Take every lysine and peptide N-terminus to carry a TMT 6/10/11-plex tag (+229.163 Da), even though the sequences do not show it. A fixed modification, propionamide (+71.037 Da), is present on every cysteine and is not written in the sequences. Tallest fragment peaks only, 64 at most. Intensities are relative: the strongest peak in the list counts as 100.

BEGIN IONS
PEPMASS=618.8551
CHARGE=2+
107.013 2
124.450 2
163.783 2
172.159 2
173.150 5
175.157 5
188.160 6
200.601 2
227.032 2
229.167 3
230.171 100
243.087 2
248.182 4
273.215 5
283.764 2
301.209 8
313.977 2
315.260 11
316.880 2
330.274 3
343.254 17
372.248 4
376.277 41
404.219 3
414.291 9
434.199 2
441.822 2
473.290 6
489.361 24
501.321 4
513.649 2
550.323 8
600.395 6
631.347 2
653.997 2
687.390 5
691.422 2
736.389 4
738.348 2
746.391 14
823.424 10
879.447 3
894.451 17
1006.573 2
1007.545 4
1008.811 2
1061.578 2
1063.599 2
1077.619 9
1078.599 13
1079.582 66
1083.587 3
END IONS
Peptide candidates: {"LASGECK": "98%"}
Precursor mass error: +0.6 ppm; Matched intensity: 49%; Bond coverage: 5 of 6; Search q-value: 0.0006; Protein: Disintegrin and metalloproteinase domain-containing protein 22 (Adam22, Q9R1V6); Order not fixed by the main ion series: G4-E5
Labelled peaks: 230.171 -> tag ion | 315.260 -> a1 | 343.254 -> b1 | 376.277 -> y1 | 414.291 -> b2 | 501.321 -> b3 | 550.323 -> y2 | 687.390 -> b5 | 736.389 -> y4 | 823.424 -> y5 | 894.451 -> y6

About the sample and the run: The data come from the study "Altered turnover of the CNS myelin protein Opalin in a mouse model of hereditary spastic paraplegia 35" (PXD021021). Taxon: Mus musculus. The sample: material: brain myelin; mixed conditions: wild type and FA2H knockout at 6, 13 and 17 months. Proteolysis was carried out with trypsin. The instrument in this experiment was LTQ Orbitrap Velos. Note that fragments of known charge are reported as if singly charged.